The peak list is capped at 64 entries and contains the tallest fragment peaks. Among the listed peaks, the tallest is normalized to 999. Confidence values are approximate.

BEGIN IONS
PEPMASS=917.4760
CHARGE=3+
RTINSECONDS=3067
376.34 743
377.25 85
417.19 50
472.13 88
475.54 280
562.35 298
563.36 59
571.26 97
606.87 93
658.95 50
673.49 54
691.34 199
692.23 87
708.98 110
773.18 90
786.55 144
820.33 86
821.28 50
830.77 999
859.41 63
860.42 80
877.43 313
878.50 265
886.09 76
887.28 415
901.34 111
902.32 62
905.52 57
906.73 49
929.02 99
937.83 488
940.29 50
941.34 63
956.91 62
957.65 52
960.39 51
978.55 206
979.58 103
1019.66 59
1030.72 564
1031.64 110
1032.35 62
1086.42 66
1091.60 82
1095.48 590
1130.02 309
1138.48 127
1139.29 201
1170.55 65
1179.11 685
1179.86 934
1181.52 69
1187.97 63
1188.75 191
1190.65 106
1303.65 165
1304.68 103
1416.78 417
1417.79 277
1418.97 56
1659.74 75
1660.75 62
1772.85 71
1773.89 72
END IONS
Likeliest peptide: (tmt)-EIVNSEEC(cam)IINEITGEESVK(tmt) (secure, 99%)
PTMs: a TMT 6/10/11-plex tag on the N-terminus, carbamidomethylation on C8 and a TMT 6/10/11-plex tag on K20 | Chemical formula: C111[13C]8H198N26[15N]2O43S | Measured neutral mass: 2749.406 Da
Fragment assignments:
830.77  b12++
376.34  y1+
1179.11  b19-H2O++
1095.48  b17++
1030.72  b16++ or b7+
937.83  b14++
1416.78  b10+
887.28  b13++
877.43  y6+
562.35  y3+
475.54  y2+
1417.79  b10+ 13C
978.55  y7+
691.34  y4+
1303.65  b9+
1138.48  b18++
901.34  b6+
708.98  b10++
1190.65  b8+
979.58  y7+ 13C
1304.68  b9+ 13C
571.26  b3+
472.13  b2+
692.23  y4+ 13C
820.33  y5+
377.25  y1+ 13C
1091.60  y8+
860.42  y6-NH3+
1659.74  b12+
1773.89  b13+ 13C
1772.85  b13+
859.41  y6-H2O+
956.91  b15-H2O++
902.32  b6+ 13C
1660.75  b12+ 13C
563.36  y3+ 13C
673.49  y4-H2O+
960.39  y7-H2O+
821.28  y5+ 13C
658.95  y10-H2O++

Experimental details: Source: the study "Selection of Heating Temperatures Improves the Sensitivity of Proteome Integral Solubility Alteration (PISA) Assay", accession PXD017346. The sample was taken from Homo sapiens. Sample conditions: material: cell line lysate. Peptides were produced with trypsin as the protease. MS2 spectra: CID, acquired on Orbitrap Fusion. The fragment scans are low resolution (about ±0.5 m/z).